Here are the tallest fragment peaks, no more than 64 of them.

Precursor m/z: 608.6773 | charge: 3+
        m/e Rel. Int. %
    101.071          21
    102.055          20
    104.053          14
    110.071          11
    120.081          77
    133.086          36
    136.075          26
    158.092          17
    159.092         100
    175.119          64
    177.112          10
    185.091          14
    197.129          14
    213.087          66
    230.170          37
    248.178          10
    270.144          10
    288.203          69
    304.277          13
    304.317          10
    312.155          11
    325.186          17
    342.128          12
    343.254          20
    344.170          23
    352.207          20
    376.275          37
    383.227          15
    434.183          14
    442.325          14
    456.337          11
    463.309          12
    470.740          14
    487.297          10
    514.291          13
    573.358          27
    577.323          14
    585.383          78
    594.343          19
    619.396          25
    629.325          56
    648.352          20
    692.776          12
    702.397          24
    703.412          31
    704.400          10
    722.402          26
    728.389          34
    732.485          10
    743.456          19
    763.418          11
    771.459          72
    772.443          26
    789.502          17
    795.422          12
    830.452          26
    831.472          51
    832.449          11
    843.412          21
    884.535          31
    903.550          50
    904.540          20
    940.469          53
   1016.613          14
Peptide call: (tmt)-LLEWLPDVPEDIR
Confidence: very strong
Modified residues: a TMT 6/10/11-plex tag on the N-terminus
Elemental formula: C82[13C]4H135N18[15N]O24
Theoretical neutral mass: 1823.0032 Da
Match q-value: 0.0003
Stretches of unproven order: P9-D11
Annotated peaks: imm(E) at 102.055, y1-NH3 at 158.092, imm(W) at 159.092, y1 at 175.119, intact tag at 230.170, y2 at 288.203, int(PDV) at 312.155, int(PED) at 342.128, b1 at 343.254, b2 at 456.337, y8^2 at 470.740, b3 at 585.383, y5 at 629.325, y6 at 728.389, b4 at 771.459, y7 at 843.412, b5 at 884.535, y8 at 940.469

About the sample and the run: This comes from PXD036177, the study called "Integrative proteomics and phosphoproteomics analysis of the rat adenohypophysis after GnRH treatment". The sample originates from Rattus norvegicus. Sample conditions: material: adenohypophysis; multiplexed conditions: negative control and GnRH (gonadorelin) treated. Proteins were subjected to digestion with trypsin. Instrument: Q Exactive HF, HCD.